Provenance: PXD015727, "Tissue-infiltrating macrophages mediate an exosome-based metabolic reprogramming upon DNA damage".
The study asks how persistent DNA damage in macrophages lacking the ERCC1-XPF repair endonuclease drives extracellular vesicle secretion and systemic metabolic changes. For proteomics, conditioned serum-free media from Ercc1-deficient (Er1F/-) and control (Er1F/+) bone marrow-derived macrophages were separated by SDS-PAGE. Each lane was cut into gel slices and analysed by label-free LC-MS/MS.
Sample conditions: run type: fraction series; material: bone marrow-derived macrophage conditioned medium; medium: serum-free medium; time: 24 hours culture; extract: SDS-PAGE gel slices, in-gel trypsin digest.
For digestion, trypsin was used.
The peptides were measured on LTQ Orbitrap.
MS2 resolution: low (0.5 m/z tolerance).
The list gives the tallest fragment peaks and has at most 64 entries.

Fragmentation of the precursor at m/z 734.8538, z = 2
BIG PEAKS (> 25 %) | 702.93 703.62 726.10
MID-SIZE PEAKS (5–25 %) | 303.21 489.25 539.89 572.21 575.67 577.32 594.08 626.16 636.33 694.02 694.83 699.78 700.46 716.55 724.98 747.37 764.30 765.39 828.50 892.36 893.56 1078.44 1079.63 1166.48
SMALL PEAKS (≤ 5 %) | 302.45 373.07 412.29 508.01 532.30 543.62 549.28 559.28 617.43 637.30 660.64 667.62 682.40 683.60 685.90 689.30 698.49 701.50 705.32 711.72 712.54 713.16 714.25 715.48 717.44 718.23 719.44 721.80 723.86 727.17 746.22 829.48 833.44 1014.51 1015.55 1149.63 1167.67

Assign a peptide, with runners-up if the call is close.
AFTAWKQM(+15.99)GEQR (99%)

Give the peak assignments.
726.10 prec-H2O++
892.36 y7+
764.30 y6+
626.16 y10++
1078.44 y8+
303.21 y2+
636.33 y5+
489.25 y4+
1166.48 b10+
577.32 b5+
747.37 y6-NH3+
1079.63 y8+ iso1
893.56 y7+ iso1
765.39 y6+ iso1
559.28 b5-H2O+
705.32 b6+
833.44 b7+
746.22 y6-H2O+
549.28 a5+
1167.67 b10+ iso1
637.30 y5+ iso1